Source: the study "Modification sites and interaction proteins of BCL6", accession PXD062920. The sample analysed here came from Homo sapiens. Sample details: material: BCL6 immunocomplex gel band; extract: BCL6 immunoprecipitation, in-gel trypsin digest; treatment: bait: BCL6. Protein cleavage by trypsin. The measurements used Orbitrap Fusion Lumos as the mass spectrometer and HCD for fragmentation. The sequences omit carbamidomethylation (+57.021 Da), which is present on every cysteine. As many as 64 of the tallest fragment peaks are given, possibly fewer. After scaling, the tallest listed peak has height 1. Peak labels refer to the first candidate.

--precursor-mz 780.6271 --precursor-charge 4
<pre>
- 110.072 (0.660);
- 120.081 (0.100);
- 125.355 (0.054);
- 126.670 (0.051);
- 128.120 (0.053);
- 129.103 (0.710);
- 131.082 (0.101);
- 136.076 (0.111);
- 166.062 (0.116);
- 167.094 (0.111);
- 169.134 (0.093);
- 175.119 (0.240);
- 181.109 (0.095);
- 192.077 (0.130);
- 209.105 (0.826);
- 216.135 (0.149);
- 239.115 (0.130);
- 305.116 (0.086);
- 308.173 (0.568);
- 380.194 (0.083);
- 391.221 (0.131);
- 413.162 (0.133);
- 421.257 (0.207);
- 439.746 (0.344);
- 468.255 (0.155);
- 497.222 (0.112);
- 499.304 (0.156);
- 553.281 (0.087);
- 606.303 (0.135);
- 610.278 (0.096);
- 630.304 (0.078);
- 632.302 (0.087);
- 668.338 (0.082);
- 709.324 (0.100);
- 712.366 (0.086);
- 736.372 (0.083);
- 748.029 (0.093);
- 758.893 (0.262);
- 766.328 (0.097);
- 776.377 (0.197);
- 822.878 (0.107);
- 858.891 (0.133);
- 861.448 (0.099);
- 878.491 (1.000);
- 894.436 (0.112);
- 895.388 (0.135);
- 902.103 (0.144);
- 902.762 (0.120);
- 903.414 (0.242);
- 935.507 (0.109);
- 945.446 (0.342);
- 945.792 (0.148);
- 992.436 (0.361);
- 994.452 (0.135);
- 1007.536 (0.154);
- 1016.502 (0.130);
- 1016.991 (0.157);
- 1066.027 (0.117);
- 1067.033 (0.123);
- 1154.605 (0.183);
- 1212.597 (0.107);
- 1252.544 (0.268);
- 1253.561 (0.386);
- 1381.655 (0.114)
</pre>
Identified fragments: none
Best candidate: not identified
Measured neutral mass: 3118.479 Da